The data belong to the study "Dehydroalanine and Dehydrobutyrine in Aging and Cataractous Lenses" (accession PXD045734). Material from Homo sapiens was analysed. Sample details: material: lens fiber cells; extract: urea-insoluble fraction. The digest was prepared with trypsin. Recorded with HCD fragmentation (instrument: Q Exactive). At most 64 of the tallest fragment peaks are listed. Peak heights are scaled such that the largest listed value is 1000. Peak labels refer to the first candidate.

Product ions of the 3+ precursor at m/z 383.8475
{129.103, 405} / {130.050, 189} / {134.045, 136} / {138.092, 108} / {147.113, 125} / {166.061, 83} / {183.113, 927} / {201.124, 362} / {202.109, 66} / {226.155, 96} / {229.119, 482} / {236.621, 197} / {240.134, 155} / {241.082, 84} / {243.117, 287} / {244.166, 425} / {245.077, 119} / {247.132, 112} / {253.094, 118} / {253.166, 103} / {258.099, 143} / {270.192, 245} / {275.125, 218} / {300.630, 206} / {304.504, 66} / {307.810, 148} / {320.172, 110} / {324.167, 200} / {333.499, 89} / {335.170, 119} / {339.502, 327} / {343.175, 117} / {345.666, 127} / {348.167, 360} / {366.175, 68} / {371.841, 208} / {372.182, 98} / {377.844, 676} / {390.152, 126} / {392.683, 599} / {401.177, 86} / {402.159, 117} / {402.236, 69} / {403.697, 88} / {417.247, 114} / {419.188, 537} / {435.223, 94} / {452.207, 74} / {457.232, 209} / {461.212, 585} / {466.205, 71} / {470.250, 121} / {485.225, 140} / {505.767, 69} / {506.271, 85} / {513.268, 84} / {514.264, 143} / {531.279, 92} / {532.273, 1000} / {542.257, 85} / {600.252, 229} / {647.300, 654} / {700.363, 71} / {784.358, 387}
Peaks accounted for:
| m/z | ion |
|---|---|
| 134.045 | y1 |
| 201.124 | a2 |
| 229.119 | b2 |
| 243.117 | b4-H2O 2+ |
| 245.077 | y2-H2O |
| 247.132 | int(HH-CO) |
| 253.094 | int(HD) |
| 270.192 | int(IR) |
| 275.125 | int(HH) |
| 300.630 | b5-H2O 2+ |
| 307.810 | y7 3+ |
| 348.167 | b3-H2O |
| 366.175 | b3 |
| 377.844 | precursor-H2O 3+ |
| 390.152 | int(HHD) |
| 392.683 | y6 2+ |
| 401.177 | y3-H2O |
| 402.159 | y3-NH3 |
| 419.188 | y3 |
| 435.223 | b7-H2O 2+ |
| 452.207 | y7-H2O 2+ |
| 461.212 | y7 2+ |
| 485.225 | b4-H2O |
| 514.264 | y4-H2O |
| 532.273 | y4 |
| 600.252 | b5-H2O |
| 647.300 | y5 |
| 784.358 | y6 |
First choice: EVHHDIRED - 99%
PTMs: none; Precursor error: -0.3 ppm; Share of listed intensity explained: 59%; Neutral mass: 1148.521 Da